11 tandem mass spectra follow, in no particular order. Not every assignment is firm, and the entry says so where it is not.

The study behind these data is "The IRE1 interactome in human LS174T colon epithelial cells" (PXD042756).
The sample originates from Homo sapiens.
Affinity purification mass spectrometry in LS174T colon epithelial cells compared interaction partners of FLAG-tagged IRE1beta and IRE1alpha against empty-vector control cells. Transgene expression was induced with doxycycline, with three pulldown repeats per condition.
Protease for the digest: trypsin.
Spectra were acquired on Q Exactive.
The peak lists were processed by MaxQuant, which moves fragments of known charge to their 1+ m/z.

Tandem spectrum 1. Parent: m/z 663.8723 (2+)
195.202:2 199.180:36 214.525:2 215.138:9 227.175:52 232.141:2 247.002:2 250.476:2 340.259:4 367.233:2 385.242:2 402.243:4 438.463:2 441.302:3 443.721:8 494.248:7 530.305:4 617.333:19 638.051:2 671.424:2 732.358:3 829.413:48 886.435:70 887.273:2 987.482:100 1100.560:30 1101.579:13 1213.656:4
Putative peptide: ILITGPDSQGLGR
Confidence in the match: 0.99
Competing matches: n/a
Calculated monoisotopic mass: 1325.7303 Da
Matched intensity: 93%
Bond coverage: 10 of 12
Measured neutral mass: 1325.730 Da
Matched peaks: y10 = 987.482 | y9 = 886.435 | b2 = 227.175 | y8 = 829.413 | a2 = 199.180 | y11 = 1100.560 | y6 = 617.333 | IT internal = 215.138 | y9²⁺ = 443.721 | y10²⁺ = 494.248 | y5 = 530.305 | b3 = 340.259 | y12 = 1213.656 | y4 = 402.243 | b4 = 441.302 | y7 = 732.358 | y2 = 232.141 | LITG internal = 385.242

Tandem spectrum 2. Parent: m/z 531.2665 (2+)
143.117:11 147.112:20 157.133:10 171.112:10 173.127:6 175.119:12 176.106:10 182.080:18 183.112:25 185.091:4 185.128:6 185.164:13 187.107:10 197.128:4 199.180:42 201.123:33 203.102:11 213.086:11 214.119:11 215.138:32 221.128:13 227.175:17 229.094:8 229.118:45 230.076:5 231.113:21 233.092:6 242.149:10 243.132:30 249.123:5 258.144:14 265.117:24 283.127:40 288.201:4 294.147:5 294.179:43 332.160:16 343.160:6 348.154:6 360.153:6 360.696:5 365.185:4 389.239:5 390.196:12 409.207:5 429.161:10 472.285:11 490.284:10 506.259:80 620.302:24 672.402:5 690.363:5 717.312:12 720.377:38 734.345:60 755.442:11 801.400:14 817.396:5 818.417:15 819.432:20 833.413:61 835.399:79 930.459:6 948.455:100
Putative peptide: LDVNNPDFK
Confidence in the match: 0.99
Competing matches: n/a
Calculated monoisotopic mass: 1060.5189 Da
Matched intensity: 32%
Bond coverage: 7 of 8
Measured neutral mass: 1060.518 Da
Matched peaks: y4 = 506.259 | y7 = 833.413 | y6 = 734.345 | b2 = 229.118 | y2 = 294.179 | a2 = 201.123 | y5 = 620.302 | y1 = 147.112 | y6-NH3 = 717.312 | PDF internal = 360.153 | y3 = 409.207

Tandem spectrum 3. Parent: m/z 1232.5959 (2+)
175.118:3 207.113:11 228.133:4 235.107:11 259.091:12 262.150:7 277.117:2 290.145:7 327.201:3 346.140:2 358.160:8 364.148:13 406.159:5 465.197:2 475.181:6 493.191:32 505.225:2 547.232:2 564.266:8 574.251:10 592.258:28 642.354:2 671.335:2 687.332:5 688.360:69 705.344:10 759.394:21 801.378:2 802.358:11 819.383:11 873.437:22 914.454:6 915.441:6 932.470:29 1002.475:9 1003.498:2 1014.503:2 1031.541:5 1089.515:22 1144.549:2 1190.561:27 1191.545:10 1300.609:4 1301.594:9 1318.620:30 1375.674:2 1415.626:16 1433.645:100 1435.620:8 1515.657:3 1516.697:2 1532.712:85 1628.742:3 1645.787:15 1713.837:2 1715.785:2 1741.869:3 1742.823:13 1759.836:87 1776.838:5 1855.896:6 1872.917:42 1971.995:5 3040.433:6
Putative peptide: SFEEVINLVDQTSENAPTTVS(+27.99)R
Confidence in the match: 0.40
Competing matches: SFEEVINLVDQTSENAPT(+27.99)TVSR 0.25; SFEEVINLVDQTSENAPTT(+27.99)VSR 0.25
Measured neutral mass: 2463.177 Da
Matched peaks, taking the likeliest candidate: y13 = 1433.645 | y16 = 1759.836 | y14 = 1532.712 | y6 = 688.360 | y17 = 1872.917 | b4 = 493.191 | y12 = 1318.620 | b8 = 932.470 | b5 = 592.258 | y11 = 1190.561 | y10 = 1089.515 | y8 = 873.437 | y7 = 759.394 | y13-H2O = 1415.626 | y15 = 1645.787 | y16-NH3 = 1742.823 | b3 = 364.148 | EE internal = 259.091 | b2 = 235.107 | a2 = 207.113 | b7-NH3 = 802.358 | b7 = 819.383 | b6 = 705.344 | b5-H2O = 574.251 | y9 = 1002.475 | y12-NH3 = 1301.594 | EEV internal = 358.160 | a5 = 564.266 | y2 = 290.145 | b4-H2O = 475.181 | b8-NH3 = 915.441 | b8-H2O = 914.454 | b6-H2O = 687.332 | y18 = 1971.995 | b16 = 1776.838 | FEE internal = 406.159 | b9 = 1031.541 | y12-H2O = 1300.609 | IN internal = 228.133 | VIN internal = 327.201 | y1 = 175.118 | b7-H2O = 801.378 | b9-NH3 = 1014.503 | b3-H2O = 346.140 | a4 = 465.197 | b12 = 1375.674 | y6-NH3 = 671.335 | FE internal = 277.117 | FEEV internal = 505.225

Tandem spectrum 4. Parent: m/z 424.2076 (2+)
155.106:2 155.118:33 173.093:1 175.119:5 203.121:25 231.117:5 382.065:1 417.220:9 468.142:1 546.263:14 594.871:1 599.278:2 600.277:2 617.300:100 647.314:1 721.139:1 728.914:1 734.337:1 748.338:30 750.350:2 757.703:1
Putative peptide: VMAEQNR
Confidence in the match: 0.99
Competing matches: n/a
Calculated monoisotopic mass: 846.4018 Da
Matched intensity: 79%
Bond coverage: 5 of 6
Measured neutral mass: 846.401 Da
Matched peaks: y5 = 617.300 | y6 = 748.338 | a2 = 203.121 | y4 = 546.263 | y3 = 417.220 | b2 = 231.117 | y1 = 175.119 | y5-NH3 = 600.277

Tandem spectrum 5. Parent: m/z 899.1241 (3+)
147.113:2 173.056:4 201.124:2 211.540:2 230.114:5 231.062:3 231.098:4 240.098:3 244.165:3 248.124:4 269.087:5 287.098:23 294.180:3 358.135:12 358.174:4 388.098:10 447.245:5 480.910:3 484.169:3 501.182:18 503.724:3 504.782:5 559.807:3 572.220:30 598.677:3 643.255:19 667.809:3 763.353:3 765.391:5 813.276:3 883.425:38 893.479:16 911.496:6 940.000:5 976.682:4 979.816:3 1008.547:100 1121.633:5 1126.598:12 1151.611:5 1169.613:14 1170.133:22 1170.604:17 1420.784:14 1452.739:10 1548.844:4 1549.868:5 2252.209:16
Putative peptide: DGNASGTTLLEALDCILPPTRPTDKP
Confidence in the match: 0.90
Competing matches: n/a
Calculated monoisotopic mass: 2694.3534 Da
Matched intensity: 43%
Bond coverage: 9 of 25
Measured neutral mass: 2694.350 Da
Matched peaks: y9 = 1008.547 | b3 = 287.098 | y8-H2O = 893.479 | y22²⁺ = 1169.613 | b4 = 358.135 | y13 = 1452.739 | y8 = 911.496 | y8-H2O²⁺ = 447.245 | b3-H2O = 269.087 | y10 = 1121.633 | y17²⁺ = 940.000 | y9²⁺ = 504.782 | b2 = 173.056 | y2 = 244.165

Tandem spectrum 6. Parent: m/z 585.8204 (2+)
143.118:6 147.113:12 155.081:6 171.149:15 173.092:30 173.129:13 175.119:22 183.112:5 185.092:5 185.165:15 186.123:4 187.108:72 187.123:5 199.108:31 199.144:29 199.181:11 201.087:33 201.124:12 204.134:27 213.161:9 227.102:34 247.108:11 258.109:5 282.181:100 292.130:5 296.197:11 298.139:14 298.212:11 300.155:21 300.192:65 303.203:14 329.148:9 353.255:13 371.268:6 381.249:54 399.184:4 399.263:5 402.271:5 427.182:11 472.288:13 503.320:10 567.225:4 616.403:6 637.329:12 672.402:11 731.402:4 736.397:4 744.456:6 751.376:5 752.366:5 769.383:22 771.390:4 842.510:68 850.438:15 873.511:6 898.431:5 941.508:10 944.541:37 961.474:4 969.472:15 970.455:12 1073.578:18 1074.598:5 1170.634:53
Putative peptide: PEAEQLTVVGK
Confidence in the match: 0.99
Competing matches: n/a
Calculated monoisotopic mass: 1169.6292 Da
Matched intensity: 41%
Bond coverage: 10 of 10
Measured neutral mass: 1169.626 Da
Matched peaks: y2-NH3 = 187.108 | y6-NH3²⁺ = 300.192 | precursor = 1170.634 | y9 = 944.541 | b2 = 227.102 | a2 = 199.108 | y2 = 204.134 | y10 = 1073.578 | b8-H2O = 850.438 | y3 = 303.203 | b3 = 298.139 | y1 = 147.113 | b4 = 427.182 | y5 = 503.320 | AEQ internal = 329.148 | y7 = 744.456 | y6 = 616.403 | y8 = 873.511 | y4 = 402.271 | y2-H2O = 186.123 | a4 = 399.184

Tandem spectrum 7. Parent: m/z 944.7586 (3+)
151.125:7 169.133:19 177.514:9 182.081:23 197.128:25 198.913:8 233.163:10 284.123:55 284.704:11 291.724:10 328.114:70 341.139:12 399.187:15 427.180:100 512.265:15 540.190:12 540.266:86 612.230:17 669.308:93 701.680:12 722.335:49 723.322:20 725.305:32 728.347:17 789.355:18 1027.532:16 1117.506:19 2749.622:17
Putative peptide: DDPVIEGPMYVTEMAFLSDPADGSLY
Confidence in the match: 0.90
Competing matches: n/a
Calculated monoisotopic mass: 2831.2558 Da
Matched intensity: 67%
Bond coverage: 6 of 25
Measured neutral mass: 2831.254 Da
Matched peaks: b4 = 427.180 | b6 = 669.308 | b5 = 540.266 | b3 = 328.114 | EGP internal = 284.123 | y7 = 722.335 | PV internal = 197.128 | y1 = 182.081 | PV-CO internal = 169.133 | a4 = 399.187

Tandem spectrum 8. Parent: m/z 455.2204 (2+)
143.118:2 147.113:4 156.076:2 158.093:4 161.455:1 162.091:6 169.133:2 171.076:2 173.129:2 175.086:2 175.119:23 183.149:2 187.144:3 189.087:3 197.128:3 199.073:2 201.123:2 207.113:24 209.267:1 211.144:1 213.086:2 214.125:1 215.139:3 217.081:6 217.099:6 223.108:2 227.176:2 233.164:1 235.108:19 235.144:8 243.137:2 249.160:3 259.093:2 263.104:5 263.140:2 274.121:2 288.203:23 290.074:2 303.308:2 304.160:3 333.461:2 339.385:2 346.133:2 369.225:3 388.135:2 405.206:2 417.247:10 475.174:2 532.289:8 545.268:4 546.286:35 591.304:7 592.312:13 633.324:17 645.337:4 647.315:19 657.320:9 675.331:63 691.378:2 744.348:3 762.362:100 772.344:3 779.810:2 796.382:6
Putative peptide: FSEEEIR
Confidence in the match: 0.98
Competing matches: n/a
Calculated monoisotopic mass: 908.4240 Da
Matched intensity: 66%
Bond coverage: 6 of 6
Measured neutral mass: 908.426 Da
Matched peaks: y6 = 762.362 | y5 = 675.331 | y4 = 546.286 | a2 = 207.113 | y2 = 288.203 | y1 = 175.119 | b2 = 235.108 | y3 = 417.247 | y5-H2O = 657.320 | b2-H2O = 217.099 | SE internal = 217.081 | y1-NH3 = 158.093 | SE-CO internal = 189.087 | y6-H2O = 744.348 | EE internal = 259.093 | EEE internal = 388.135 | SE-H2O internal = 199.073

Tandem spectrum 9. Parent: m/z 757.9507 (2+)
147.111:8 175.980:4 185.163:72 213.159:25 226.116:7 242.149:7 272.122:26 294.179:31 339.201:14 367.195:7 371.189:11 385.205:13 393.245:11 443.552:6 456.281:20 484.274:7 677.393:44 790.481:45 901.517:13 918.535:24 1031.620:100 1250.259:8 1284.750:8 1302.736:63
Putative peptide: VIS(+27.99)GVLQLGNIVFK
Confidence in the match: 0.85
Competing matches: n/a
Calculated monoisotopic mass: 1513.8868 Da
Matched intensity: 90%
Bond coverage: 9 of 13
Measured neutral mass: 1513.887 Da
Matched peaks: y9 = 1031.620 | a2 = 185.163 | y12 = 1302.736 | y7 = 790.481 | y6 = 677.393 | y2 = 294.179 | S(+27.99)GV internal = 272.122 | b2 = 213.159 | y8 = 918.535 | a5 = 456.281 | y8-NH3 = 901.517 | b4 = 385.205 | y3 = 393.245 | y1 = 147.111 | b5 = 484.274 | b4-H2O = 367.195 | LQ internal = 242.149

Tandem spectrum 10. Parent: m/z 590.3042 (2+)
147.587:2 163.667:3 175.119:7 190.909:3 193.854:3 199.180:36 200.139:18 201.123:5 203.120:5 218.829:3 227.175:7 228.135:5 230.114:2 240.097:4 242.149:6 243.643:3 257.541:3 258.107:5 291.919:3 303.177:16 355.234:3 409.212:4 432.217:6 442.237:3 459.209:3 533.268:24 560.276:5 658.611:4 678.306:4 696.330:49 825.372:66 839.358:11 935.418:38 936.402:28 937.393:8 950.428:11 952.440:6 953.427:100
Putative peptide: LLQEYTEQR
Confidence in the match: 0.99
Competing matches: n/a
Calculated monoisotopic mass: 1178.5932 Da
Matched intensity: 78%
Bond coverage: 7 of 8
Measured neutral mass: 1178.594 Da
Matched peaks: y7 = 953.427 | y6 = 825.372 | y5 = 696.330 | y7-H2O = 935.418 | a2 = 199.180 | y7-NH3 = 936.402 | y4 = 533.268 | y2 = 303.177 | y1 = 175.119 | b2 = 227.175 | LQ internal = 242.149 | y3 = 432.217 | QE internal = 258.107 | QE-H2O internal = 240.097 | b3 = 355.234 | QE-CO internal = 230.114

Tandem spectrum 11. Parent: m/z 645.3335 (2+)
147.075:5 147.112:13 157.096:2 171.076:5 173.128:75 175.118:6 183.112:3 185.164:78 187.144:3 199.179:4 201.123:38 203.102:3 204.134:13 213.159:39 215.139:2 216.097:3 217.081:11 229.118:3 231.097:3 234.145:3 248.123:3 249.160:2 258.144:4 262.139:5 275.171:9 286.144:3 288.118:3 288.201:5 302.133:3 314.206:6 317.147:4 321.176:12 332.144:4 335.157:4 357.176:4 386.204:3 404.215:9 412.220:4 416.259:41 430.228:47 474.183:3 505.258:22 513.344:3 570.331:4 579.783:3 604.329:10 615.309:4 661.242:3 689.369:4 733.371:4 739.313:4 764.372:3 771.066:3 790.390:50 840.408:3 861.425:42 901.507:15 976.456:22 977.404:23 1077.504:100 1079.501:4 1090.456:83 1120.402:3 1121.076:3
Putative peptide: LVTDAGEVTEAGK
Confidence in the match: 0.99
Competing matches: n/a
Calculated monoisotopic mass: 1288.6511 Da
Matched intensity: 63%
Bond coverage: 11 of 12
Measured neutral mass: 1288.652 Da
Matched peaks: y11 = 1077.504 | a2 = 185.164 | VT-CO internal = 173.128 | y8 = 790.390 | y9 = 861.425 | b2 = 213.159 | VT internal = 201.123 | y5 = 505.258 | y10 = 976.456 | y1 = 147.112 | y2 = 204.134 | TD internal = 217.081 | y6 = 604.329 | y3 = 275.171 | y4 = 404.215 | b3 = 314.206 | y3-NH3 = 258.144 | AGEV internal = 357.176 | y7 = 733.371 | y12-H2O²⁺ = 579.783 | TDA internal = 288.118 | EV internal = 229.118 | TEA internal = 302.133 | TE-CO internal = 203.102 | VT-H2O internal = 183.112 | TE internal = 231.097 | y4-H2O = 386.204